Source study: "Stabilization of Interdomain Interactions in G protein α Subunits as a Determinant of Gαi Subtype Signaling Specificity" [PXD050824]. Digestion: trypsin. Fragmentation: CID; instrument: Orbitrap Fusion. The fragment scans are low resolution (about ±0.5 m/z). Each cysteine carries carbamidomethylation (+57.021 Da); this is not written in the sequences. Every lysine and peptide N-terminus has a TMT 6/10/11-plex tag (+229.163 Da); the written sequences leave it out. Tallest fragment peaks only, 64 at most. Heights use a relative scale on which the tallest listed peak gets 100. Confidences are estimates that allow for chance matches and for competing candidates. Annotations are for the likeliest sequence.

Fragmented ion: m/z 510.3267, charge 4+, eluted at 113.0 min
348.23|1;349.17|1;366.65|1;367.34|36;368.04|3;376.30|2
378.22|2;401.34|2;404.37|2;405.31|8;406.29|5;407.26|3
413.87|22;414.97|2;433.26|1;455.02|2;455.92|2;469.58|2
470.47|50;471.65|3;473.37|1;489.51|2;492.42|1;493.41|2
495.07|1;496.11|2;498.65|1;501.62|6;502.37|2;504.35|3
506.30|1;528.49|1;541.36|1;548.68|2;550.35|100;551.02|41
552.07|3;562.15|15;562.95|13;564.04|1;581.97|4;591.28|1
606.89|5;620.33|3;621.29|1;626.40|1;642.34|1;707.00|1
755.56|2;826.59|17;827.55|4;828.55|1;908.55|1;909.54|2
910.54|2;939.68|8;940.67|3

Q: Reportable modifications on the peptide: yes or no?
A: None.

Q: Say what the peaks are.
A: 550.35 (y6++), 367.34 (y6+++), 606.89 (y7++ +L), 826.59 (b6), 413.87 (b6++), 939.68 (b7 +L), 470.47 (b7++), 827.55 (b6 isotope), 940.67 (b7 isotope)

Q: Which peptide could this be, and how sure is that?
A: VIIAEALPPKDGK, 0.99

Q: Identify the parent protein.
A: Polyamine-transporting ATPase 13A3 (ATP13A3, Q9H7F0), residues 771 to 783.